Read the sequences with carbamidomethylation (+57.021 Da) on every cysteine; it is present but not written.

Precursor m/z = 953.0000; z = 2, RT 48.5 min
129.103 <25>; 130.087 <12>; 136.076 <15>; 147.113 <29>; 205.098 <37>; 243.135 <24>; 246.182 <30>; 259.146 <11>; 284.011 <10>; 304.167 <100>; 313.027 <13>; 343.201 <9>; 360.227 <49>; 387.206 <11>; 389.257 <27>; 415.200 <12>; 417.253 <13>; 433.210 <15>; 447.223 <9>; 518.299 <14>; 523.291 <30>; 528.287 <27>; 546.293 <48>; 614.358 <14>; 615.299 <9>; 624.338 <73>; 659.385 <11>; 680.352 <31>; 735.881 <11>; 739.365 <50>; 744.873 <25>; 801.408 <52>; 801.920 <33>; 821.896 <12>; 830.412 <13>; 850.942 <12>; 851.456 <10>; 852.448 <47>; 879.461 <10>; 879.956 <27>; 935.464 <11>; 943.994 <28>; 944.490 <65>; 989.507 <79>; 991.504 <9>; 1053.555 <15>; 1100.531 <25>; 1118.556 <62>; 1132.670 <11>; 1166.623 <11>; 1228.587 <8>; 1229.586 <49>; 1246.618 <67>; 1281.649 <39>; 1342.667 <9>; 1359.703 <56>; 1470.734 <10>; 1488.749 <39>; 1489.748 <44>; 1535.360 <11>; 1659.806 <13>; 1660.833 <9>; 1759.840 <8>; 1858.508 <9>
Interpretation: FGVLELQEHLDTYNVK
Estimated confidence: 99%
Other contenders: none found
Intensity explained: 86% | Cleavages seen: 15 of 15 | Observed mass: 1903.985 Da
Fragment annotation:
129.103 y1-H2O
130.087 y1-NH3
136.076 imm(Y)
147.113 y1
205.098 b2
243.135 internal LE
246.182 y2
304.167 b3
343.201 y3-NH3
360.227 y3
389.257 a4
417.253 b4
518.299 a5
523.291 y4
528.287 b5-H2O
546.293 b5
615.299 y10-NH3++
624.338 y5
659.385 b6
680.352 y11++
739.365 y6
744.873 y12++
801.408 y13++
821.896 b14-NH3++
830.412 b14++
850.942 y14++
852.448 y7
879.461 y15++
943.994 prec-H2O++
944.490 prec-NH3++
989.507 y8
1053.555 b9
1100.531 y9-H2O
1118.556 y9
1166.623 b10
1228.587 y10-H2O
1229.586 y10-NH3
1246.618 y10
1281.649 b11
1342.667 y11-NH3
1359.703 y11
1470.734 y12-H2O
1488.749 y12
1489.748 y12 isotope
1659.806 b14

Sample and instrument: The sample was sourced from Homo sapiens. The protease here was trypsin. The peptide ions were fragmented by HCD.